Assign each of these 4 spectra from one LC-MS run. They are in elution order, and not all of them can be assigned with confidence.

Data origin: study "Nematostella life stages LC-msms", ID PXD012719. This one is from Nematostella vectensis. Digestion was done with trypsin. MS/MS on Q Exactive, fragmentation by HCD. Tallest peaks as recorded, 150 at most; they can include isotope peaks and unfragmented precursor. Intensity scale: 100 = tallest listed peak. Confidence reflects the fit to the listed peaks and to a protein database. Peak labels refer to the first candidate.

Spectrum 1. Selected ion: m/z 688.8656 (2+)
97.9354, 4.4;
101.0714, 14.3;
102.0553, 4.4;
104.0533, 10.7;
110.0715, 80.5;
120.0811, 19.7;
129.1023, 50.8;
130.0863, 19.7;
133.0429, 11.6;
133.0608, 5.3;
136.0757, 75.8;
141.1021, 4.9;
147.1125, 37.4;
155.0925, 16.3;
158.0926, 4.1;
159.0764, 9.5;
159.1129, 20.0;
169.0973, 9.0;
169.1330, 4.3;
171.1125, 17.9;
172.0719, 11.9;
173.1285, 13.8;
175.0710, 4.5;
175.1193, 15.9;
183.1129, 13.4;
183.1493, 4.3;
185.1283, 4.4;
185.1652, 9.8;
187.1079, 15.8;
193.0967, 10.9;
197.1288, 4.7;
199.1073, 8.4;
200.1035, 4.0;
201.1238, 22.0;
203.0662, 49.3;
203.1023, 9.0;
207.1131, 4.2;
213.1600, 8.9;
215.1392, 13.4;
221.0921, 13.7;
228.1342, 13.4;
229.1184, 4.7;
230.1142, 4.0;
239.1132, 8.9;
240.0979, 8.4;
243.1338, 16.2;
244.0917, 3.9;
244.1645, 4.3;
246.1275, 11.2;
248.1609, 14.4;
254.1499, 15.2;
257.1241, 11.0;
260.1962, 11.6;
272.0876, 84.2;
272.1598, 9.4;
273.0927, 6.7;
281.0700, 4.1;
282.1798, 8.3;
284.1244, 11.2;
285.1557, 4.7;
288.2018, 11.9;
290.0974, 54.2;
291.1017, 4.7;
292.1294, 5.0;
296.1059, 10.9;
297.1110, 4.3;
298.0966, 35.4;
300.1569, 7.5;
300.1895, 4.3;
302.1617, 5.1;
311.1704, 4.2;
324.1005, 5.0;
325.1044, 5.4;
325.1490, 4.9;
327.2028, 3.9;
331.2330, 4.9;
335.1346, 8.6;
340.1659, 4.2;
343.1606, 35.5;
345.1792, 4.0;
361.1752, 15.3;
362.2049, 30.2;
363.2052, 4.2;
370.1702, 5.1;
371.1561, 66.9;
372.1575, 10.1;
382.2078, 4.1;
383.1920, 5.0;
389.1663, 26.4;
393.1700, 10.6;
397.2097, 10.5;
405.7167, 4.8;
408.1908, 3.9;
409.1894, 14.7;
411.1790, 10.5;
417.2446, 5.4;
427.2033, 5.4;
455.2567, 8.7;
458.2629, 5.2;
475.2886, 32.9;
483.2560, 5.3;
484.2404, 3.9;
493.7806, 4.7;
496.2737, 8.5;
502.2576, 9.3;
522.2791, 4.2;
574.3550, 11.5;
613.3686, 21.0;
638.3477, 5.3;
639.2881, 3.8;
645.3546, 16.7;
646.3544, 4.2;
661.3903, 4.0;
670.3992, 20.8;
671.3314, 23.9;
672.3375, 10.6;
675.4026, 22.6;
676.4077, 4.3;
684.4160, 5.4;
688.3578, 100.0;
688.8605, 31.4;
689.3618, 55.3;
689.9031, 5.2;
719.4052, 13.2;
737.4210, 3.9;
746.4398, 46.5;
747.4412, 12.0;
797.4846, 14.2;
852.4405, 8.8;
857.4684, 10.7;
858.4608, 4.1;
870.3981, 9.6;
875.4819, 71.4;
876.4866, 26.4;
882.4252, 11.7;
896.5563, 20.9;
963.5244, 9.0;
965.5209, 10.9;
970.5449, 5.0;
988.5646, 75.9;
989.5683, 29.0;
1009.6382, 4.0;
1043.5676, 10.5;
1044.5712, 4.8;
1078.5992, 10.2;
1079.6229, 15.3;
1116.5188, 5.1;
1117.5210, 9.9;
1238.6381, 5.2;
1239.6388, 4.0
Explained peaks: 110.0715 = H immonium, 129.1023 = y1-H2O, 130.0863 = y1-NH3, 133.0429 = C(cam) immonium, 136.0757 = Y immonium, 147.1125 = y1, 260.1962 = y2, 292.1294 = internal GYA, 298.0966 = b2, 311.1704 = y6-NH3^2, 331.2330 = y3, 393.1700 = b3-H2O, 411.1790 = b3, 638.3477 = y6, 639.2881 = b5, 688.3578 = precursor^2, 688.8605 = precursor^2+i, 719.4052 = y7-H2O, 737.4210 = y7, 852.4405 = y8, 965.5209 = y9, 1078.5992 = y10, 1116.5188 = b10, 1117.5210 = b10+i, 1238.6381 = y11, 1239.6388 = y11+i
Best hit: HC[+57.0215]ILDVSGYAIK via the M+1 peak
Estimated probability: 90%
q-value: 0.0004; Order not shown by the fragments: S7-Y9

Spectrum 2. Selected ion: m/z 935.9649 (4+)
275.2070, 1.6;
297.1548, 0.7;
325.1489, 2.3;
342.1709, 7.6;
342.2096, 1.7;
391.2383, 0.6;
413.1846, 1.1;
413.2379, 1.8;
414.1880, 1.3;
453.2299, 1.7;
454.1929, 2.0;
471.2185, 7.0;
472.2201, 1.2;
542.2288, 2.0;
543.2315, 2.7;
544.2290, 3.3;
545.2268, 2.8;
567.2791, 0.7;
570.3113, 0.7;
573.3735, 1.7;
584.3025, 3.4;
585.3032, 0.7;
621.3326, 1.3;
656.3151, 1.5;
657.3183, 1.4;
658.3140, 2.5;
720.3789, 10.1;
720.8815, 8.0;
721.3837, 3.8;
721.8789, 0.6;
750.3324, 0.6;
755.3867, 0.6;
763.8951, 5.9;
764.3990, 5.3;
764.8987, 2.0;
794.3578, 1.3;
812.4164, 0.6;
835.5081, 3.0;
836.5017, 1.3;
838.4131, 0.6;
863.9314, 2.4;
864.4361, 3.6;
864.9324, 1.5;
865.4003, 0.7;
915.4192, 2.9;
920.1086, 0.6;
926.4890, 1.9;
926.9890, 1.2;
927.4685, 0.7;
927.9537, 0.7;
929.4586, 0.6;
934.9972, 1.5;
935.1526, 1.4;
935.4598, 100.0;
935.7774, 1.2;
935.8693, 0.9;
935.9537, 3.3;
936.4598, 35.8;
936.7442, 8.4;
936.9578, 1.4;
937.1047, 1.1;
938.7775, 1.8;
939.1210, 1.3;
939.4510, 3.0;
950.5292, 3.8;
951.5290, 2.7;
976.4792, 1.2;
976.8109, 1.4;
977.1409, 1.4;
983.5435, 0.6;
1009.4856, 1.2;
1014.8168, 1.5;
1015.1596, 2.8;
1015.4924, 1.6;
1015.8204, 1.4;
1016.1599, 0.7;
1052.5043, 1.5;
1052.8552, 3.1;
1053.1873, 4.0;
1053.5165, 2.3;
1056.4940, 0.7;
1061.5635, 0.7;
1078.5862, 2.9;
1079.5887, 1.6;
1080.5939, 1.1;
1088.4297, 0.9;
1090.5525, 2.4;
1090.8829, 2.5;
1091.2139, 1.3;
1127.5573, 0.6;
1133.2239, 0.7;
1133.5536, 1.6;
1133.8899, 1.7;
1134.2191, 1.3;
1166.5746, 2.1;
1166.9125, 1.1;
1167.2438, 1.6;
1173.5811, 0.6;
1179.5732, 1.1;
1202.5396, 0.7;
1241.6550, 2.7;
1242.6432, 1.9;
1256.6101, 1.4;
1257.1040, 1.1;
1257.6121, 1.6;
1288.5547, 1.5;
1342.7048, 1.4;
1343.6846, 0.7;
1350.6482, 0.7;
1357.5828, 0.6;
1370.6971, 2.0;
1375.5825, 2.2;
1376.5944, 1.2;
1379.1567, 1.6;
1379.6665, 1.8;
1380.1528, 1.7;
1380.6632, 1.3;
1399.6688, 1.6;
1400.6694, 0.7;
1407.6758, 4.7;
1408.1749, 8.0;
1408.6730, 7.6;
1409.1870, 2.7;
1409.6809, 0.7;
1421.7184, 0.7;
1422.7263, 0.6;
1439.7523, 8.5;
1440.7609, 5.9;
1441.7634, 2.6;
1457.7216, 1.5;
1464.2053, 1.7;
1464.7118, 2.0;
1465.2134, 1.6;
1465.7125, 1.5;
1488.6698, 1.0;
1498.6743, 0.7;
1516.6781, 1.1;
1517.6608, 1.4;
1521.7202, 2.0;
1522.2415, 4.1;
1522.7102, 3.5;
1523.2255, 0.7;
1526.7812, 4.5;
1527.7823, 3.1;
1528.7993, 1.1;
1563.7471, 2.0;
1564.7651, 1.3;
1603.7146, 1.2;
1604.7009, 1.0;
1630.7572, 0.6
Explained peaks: 275.2070 = y2, 325.1489 = b3-NH3, 342.1709 = b3, 454.1929 = b4-NH3, 471.2185 = b4, 472.2201 = b4+i, 567.2791 = b5-NH3, 573.3735 = y5, 584.3025 = b5, 585.3032 = b5+i, 621.3326 = y10^2, 720.3789 = y12^2, 720.8815 = y12^2+i, 721.3837 = y12^2+2i, 721.8789 = y12^2+3i, 755.3867 = y13-NH3^2, 763.8951 = y13^2, 764.3990 = y13^2+i, 764.8987 = y13^2+2i, 812.4164 = b7, 835.5081 = y7, 935.4598 = precursor^4, 938.7775 = y26^3, 950.5292 = y8, 951.5290 = y8+i, 976.4792 = y27^3, 976.8109 = y27^3+i, 977.1409 = y27^3+2i, 1014.8168 = y28^3, 1015.1596 = y28^3+i, 1015.4924 = y28^3+2i, 1015.8204 = y28^3+3i, 1052.5043 = y29^3, 1061.5635 = y9-NH3, 1078.5862 = y9, 1079.5887 = y9+i, 1080.5939 = y9+2i, 1133.2239 = y31^3, 1133.5536 = y31^3+i, 1133.8899 = y31^3+2i, 1134.2191 = y31^3+3i, 1241.6550 = y10, 1256.6101 = y22^2, 1257.1040 = y22^2+i, 1257.6121 = y22^2+2i, 1342.7048 = y11, 1350.6482 = y24^2, 1379.1567 = y25^2, 1379.6665 = y25^2+i, 1407.6758 = y26^2, 1408.1749 = y26^2+i, 1408.6730 = y26^2+2i, 1421.7184 = y12-H2O, 1422.7263 = y12-H2O+i, 1439.7523 = y12, 1440.7609 = y12+i, 1441.7634 = y12+2i, 1464.2053 = y27^2, 1464.7118 = y27^2+i, 1465.2134 = y27^2+2i, 1465.7125 = y27^2+3i, 1521.7202 = y28^2, 1526.7812 = y13, 1527.7823 = y13+i
Best hit: NQVEIIDIGGGMGVNREDDSISPTYQDYVNALKK via the M+2 peak
Estimated probability: 99%
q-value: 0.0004; From protein: Orn/DAP/Arg decarboxylase 2 N-terminal domain-containing protein (NEMVEDRAFT_v1g237274, A7SHW6); Order not shown by the fragments: N1-V3, G11-M12, G13-I21, Y28-V29, N30-L32

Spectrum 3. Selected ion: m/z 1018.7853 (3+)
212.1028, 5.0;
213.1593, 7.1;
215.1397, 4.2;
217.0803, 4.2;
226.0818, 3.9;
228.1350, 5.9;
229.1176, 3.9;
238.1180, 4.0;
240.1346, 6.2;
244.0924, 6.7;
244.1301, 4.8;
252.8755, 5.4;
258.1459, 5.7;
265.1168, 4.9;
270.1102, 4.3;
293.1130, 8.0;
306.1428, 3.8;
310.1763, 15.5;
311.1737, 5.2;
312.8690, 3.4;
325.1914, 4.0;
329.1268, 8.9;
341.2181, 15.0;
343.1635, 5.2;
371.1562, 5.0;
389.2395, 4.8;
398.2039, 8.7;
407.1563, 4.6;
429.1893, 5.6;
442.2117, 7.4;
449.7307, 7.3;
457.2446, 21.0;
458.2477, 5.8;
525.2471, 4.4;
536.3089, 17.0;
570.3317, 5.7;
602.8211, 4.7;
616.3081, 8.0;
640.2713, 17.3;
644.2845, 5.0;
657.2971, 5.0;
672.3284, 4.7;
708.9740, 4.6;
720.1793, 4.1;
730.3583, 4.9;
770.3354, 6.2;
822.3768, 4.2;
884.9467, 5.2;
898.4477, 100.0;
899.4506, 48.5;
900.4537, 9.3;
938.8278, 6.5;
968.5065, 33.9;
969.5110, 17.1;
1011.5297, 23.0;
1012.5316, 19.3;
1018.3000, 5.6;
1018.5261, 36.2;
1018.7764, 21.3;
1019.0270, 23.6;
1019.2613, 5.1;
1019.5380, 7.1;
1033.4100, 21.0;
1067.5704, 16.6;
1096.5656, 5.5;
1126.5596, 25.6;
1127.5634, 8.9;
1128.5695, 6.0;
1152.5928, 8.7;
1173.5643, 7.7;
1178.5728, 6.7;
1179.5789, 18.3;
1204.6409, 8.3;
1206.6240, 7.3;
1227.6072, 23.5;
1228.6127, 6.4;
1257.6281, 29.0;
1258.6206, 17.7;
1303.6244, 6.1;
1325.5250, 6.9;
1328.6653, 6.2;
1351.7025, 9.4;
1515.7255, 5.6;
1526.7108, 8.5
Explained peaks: 310.1763 = y2, 329.1268 = internal PAC[+57.0215], 343.1635 = internal ENV, 407.1563 = internal YEN, 442.2117 = internal LPAC[+57.0215], 449.7307 = y7^2, 457.2446 = y3, 458.2477 = y3+i, 570.3317 = y4, 644.2845 = b6, 730.3583 = y5, 898.4477 = y7, 899.4506 = y7+i, 900.4537 = y7+2i, 1011.5297 = y8, 1012.5316 = y8+i, 1033.4100 = b9, 1126.5596 = y9, 1127.5634 = y9+i, 1128.5695 = y9+2i, 1227.6072 = y10, 1228.6127 = y10+i, 1325.5250 = b11, 1328.6653 = y11
Best hit: GPMPNFEEMYENVDATTDLPAC[+57.0215]IFYK via the M+2 peak
Estimated probability: 75%
Competing matches: GPMPNFEEMYEN[+0.9840]VDATTDLPAC[+57.0215]IFYK via the M+1 peak [10%]
From protein: Sulfotransferase (NEMVEDRAFT_v1g187335, A7S9S8)

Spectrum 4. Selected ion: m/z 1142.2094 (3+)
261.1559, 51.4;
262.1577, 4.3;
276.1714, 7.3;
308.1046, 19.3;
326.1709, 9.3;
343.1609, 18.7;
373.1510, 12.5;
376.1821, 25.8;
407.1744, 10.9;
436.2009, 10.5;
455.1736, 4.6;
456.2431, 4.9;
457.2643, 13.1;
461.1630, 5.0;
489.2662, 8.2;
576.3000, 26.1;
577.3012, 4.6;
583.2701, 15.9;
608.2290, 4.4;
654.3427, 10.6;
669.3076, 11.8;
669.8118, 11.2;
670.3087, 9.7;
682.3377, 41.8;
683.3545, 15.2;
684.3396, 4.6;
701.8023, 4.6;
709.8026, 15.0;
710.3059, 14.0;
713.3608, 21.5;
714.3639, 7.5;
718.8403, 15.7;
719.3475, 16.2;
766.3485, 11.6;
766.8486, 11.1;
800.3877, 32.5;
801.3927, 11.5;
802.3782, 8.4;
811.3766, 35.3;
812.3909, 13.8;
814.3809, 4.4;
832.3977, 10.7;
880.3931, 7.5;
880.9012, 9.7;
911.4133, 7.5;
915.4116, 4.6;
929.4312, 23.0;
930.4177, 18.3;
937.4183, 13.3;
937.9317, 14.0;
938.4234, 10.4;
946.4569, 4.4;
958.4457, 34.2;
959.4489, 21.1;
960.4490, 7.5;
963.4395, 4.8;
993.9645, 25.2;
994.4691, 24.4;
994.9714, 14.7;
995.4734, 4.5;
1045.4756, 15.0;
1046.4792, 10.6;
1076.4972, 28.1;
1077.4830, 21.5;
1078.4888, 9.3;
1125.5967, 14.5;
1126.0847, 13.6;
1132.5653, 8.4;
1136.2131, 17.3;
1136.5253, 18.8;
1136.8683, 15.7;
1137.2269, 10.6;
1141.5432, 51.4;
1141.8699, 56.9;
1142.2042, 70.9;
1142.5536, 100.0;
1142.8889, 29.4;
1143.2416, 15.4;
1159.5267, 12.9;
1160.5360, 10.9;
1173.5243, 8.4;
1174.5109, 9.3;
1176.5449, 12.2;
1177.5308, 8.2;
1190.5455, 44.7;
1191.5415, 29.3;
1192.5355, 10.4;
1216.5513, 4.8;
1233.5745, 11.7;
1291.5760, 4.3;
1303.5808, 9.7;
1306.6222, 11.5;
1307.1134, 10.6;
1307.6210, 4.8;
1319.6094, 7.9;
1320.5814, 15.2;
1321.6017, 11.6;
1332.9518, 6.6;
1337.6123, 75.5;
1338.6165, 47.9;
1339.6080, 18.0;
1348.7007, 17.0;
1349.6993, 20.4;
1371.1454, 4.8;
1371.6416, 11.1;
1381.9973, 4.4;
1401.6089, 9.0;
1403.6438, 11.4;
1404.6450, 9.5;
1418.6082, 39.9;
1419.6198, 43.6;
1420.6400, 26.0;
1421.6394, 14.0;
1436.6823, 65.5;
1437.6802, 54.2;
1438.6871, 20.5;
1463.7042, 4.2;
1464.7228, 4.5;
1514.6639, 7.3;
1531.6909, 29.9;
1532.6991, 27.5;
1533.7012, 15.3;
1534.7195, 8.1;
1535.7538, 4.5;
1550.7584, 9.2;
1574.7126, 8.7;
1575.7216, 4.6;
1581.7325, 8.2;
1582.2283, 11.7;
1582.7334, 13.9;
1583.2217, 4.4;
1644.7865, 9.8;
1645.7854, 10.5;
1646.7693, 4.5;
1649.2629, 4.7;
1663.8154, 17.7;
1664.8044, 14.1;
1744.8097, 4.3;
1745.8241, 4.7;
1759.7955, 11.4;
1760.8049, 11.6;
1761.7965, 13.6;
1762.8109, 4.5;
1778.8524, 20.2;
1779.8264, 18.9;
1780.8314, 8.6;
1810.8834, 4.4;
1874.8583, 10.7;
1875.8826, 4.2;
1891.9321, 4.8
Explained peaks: 261.1559 = y2, 262.1577 = y2+i, 276.1714 = b2, 308.1046 = internal FC[+57.0215], 343.1609 = internal IDN, 376.1821 = y3, 407.1744 = internal C[+57.0215]FV, 436.2009 = b3, 455.1736 = internal FC[+57.0215]F, 456.2431 = internal IIDN, 489.2662 = y4, 576.3000 = y5, 577.3012 = y5+i, 583.2701 = b4, 654.3427 = a5, 669.3076 = y11^2, 669.8118 = y11^2+i, 670.3087 = y11^2+2i, 682.3377 = b5, 709.8026 = b12^2, 710.3059 = b12^2+i, 713.3608 = y6, 714.3639 = y6+i, 718.8403 = y12^2, 719.3475 = y12^2+i, 766.3485 = b13^2, 766.8486 = b13^2+i, 800.3877 = y7, 801.3927 = y7+i, 811.3766 = b6, 814.3809 = b14-NH3^2, 832.3977 = y14^2, 880.3931 = b15^2, 880.9012 = y15-H2O^2, 911.4133 = y8-H2O, 929.4312 = y8, 937.4183 = b16^2, 937.9317 = y16-NH3^2, 946.4569 = y16^2, 958.4457 = b7, 959.4489 = b7+i, 960.4490 = b7+2i, 993.9645 = b17^2, 994.4691 = b17^2+i, 994.9714 = b17^2+2i, 995.4734 = b17^2+3i, 1045.4756 = b8, 1046.4792 = b8+i, 1076.4972 = y9, 1132.5653 = y20^2, 1141.5432 = precursor^3, 1141.8699 = precursor^3+i, 1142.2042 = precursor^3+2i, 1159.5267 = b9, 1160.5360 = b9+i, 1173.5243 = y10-NH3, 1190.5455 = y10, 1191.5415 = y10+i, 1192.5355 = y10+2i, 1216.5513 = b10, 1303.5808 = b11, 1306.6222 = y23^2, 1307.1134 = y23^2+i, 1307.6210 = y23^2+2i, 1319.6094 = y11-H2O, 1320.5814 = y11-NH3, 1337.6123 = y11, 1338.6165 = y11+i, 1371.1454 = y24^2, 1371.6416 = y24^2+i, 1418.6082 = b12, 1419.6198 = b12+i, 1436.6823 = y12, 1437.6802 = y12+i, 1438.6871 = y12+2i, 1514.6639 = b13-NH3, 1531.6909 = b13, 1532.6991 = b13+i, 1533.7012 = b13+2i, 1581.7325 = b27^2, 1582.2283 = b27^2+i, 1582.7334 = b27^2+2i, 1583.2217 = b27^2+3i, 1644.7865 = b14, 1645.7854 = b14+i, 1663.8154 = y14, 1759.7955 = b15, 1760.8049 = b15+i, 1761.7965 = y15-NH3, 1762.8109 = y15-NH3+i, 1778.8524 = y15, 1874.8583 = y16-NH3, 1891.9321 = y16
Best hit: KFC[+57.0215]FVEFSNGSDIIDNIVFNFESHSIDNK via the M+2 peak
Estimated probability: 99%
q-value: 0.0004; From protein: RRM domain-containing protein (NEMVEDRAFT_v1g54798, A7SIE8); Order not shown by the fragments: K1-F2, N28-K29